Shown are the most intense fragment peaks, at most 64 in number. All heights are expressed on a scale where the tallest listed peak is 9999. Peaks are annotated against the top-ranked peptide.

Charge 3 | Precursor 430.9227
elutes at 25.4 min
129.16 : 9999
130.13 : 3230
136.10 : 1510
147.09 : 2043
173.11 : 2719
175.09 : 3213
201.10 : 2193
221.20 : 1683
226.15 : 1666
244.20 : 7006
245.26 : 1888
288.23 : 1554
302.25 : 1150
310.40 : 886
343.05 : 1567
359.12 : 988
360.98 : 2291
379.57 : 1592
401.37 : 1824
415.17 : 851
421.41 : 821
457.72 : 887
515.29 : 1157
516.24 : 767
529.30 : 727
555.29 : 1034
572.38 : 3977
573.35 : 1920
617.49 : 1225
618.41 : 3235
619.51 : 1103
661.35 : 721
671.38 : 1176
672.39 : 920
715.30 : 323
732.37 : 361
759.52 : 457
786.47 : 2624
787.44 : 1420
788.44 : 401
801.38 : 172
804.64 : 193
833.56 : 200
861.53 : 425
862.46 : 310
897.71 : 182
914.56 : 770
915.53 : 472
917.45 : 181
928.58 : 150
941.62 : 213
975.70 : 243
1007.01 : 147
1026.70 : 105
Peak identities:
* 175.09 = y1
* 288.23 = y2
* 401.37 = y3
* 457.72 = y8(2+)
* 515.29 = y4
* 572.38 = y5
* 573.35 = y5 isotope
* 671.38 = y6
* 759.52 = b7-17
* 786.47 = y7
* 787.44 = y7 isotope
* 914.56 = y8
* 915.53 = y8 isotope
Top candidate: KTFKDVGNLLR
Assignment confidence: 0.99
Lower-ranked matches: none
PTMs: none; Chemical formula: C58H99N17O16; Theoretical neutral mass: 1289.7456 Da; Cleavages seen: 8 of 10; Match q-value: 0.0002; Species: Homo sapiens; Measured neutral mass: 1289.746 Da; Order taken from the database: K1-F3

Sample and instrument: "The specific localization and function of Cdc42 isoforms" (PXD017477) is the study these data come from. The biological source of the sample is Homo sapiens. Experimental condition: strain: HEK; material: cell lysate; extract: GFP-Trap immunoprecipitation, on-bead trypsin/LysC digest; time: 2 days after transfection. Proteolytic enzyme: trypsin. Instrument: Orbitrap Fusion; fragmentation: HCD. Low-resolution MS/MS; allow 0.5 m/z on fragment masses.